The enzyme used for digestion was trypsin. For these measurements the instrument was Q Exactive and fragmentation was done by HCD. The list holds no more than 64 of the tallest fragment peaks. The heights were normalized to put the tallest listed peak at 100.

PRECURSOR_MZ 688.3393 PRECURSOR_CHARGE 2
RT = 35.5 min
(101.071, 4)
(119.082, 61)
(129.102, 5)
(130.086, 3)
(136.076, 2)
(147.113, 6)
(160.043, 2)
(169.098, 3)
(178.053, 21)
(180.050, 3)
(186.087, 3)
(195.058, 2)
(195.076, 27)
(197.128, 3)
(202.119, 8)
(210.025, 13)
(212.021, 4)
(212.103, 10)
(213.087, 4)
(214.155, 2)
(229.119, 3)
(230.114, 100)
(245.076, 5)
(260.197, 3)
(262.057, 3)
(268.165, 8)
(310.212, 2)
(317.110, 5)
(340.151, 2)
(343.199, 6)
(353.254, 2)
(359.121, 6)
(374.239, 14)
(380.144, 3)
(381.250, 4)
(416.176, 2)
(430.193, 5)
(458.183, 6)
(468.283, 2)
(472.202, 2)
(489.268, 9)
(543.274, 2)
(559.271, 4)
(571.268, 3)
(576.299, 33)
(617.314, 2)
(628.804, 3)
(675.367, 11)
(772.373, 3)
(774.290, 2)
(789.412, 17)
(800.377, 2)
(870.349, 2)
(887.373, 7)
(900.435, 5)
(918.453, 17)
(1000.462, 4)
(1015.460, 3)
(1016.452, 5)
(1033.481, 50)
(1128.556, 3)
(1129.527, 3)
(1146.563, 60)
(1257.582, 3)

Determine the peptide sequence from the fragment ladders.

The neutral mass of the precursor (m/z 688.3393, 2+) is 1374.664 Da.

The y series goes from the C-terminus, and its starting value is water plus a proton (19.018):
y1 147.113: +128.095 = K
y2 260.197: +113.084 = L/I
y3 374.239: +114.042 = N
y4 489.268: +115.029 = D
y5 576.299: +87.031 = S
y6 675.367: +99.068 = V
y7 789.412: +114.045 = N
y8 918.453: +129.041 = E
y9 1033.481: +115.028 = D
y10 1146.563: +113.082 = L/I
The whole peptide (MH+) lies 229.11 above the last y ion, matching a gap, perhaps Q + T

The b-ion series, read from the N-terminus, with a start of 1.007 (one proton):
b2 230.114: +229.107 = a gap, perhaps Q + T
b3 343.199: +113.085 = L/I
b(n) 800.377: +457.178 = an open gap

From these steps alone: <gap 229.107>LDENVSDNLK. L is written for L/I.

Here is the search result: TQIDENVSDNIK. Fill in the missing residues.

TQ accounts for the 229.107 gap (calc. 229.106).
The whole peptide comes to 1374.663 Da, against 1374.664 measured.

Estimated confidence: 99%
Annotated peaks: {"147.113": "y1", "260.197": "y2", "374.239": "y3", "489.268": "y4", "576.299": "y5", "675.367": "y6", "789.412": "y7", "918.453": "y8", "1033.481": "y9", "1146.563": "y10", "230.114": "b2", "343.199": "b3", "800.377": "b7", "129.102": "y1-18", "130.086": "y1-17", "559.271": "y5-17", "900.435": "y8-18", "1016.452": "y9-17", "1128.556": "y10-18", "628.804": "y11-18^2+", "212.103": "b2-18", "213.087": "b2-17", "202.119": "a2", "229.119": "ID internal", "245.076": "DE internal", "317.110": "SDN internal", "359.121": "DEN internal", "416.176": "NVSD internal", "430.193": "ENVS internal", "472.202": "IDEN internal", "101.071": "immonium Q"}